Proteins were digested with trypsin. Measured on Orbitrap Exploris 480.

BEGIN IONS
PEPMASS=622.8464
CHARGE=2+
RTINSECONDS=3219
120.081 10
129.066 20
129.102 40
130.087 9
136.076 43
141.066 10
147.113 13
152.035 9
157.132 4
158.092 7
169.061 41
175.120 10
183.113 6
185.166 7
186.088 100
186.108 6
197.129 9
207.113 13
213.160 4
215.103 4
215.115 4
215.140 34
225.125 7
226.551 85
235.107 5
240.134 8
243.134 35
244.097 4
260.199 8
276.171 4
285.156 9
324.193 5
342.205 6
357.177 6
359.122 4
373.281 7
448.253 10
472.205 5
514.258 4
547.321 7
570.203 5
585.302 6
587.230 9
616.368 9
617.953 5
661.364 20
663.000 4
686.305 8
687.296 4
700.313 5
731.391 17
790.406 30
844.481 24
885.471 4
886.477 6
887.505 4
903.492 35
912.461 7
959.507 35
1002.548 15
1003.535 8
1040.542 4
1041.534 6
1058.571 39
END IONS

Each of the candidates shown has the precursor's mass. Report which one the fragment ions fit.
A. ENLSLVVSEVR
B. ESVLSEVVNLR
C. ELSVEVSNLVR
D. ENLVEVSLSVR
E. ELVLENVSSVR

It's E: ELVLENVSSVR.

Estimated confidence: firm
Peak identities:
| m/z | ion |
|---|---|
| 158.092 | y1-NH3 |
| 175.120 | y1 |
| 215.140 | a2 |
| 225.125 | b2-H2O |
| 243.134 | b2 |
| 324.193 | b3-H2O |
| 342.205 | b3 |
| 357.177 | int. LEN |
| 448.253 | y4 |
| 547.321 | y5 |
| 661.364 | y6 |
| 790.406 | y7 |
| 885.471 | y8-H2O |
| 886.477 | y8-NH3 |
| 903.492 | y8 |
| 1002.548 | y9 |
Likely co-fragmented peptide: GQVDLDNEILK, charge 2, m/z 622.33; its peaks: y1 147.113, b2 186.088, y2 260.199, b3 285.156, y3 373.281, y5 616.368, y6 731.391, y7 844.481, y8 959.507, y9 1058.571